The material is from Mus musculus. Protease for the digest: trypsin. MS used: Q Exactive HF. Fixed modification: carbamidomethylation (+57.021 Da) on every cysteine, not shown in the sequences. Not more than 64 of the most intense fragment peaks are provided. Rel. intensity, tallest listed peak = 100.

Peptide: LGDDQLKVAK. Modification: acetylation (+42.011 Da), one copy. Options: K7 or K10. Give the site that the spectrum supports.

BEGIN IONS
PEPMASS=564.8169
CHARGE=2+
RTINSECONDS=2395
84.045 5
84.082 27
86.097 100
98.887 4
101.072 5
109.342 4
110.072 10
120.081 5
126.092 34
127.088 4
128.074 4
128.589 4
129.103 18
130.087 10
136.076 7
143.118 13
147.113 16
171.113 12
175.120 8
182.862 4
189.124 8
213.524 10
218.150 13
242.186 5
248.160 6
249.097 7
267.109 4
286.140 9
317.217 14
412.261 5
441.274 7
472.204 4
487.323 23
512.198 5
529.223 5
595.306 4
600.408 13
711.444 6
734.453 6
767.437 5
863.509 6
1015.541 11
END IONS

The site of modification is K7; the peptide is LGDDQLK[+42.0106]VAK. The signal assigned to y1 at 147.113, y2 at 218.150 and y3 at 317.217 is compatible with K7 and not with K10.

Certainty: confident, 99%
Peak assignments:
84.045	immonium Q-NH3
84.082	immonium K-NH3
86.097	immonium L/I
101.072	immonium Q
126.092	immonium K(ac)-NH3
129.103	y1-H2O
130.087	y1-NH3
143.118	a2
147.113	y1
171.113	b2
218.150	y2
286.140	b3
317.217	y3
472.204	internal DDQL
487.323	y4
512.198	b5-NH3
529.223	b5
600.408	y5
711.444	y6-NH3
1015.541	y9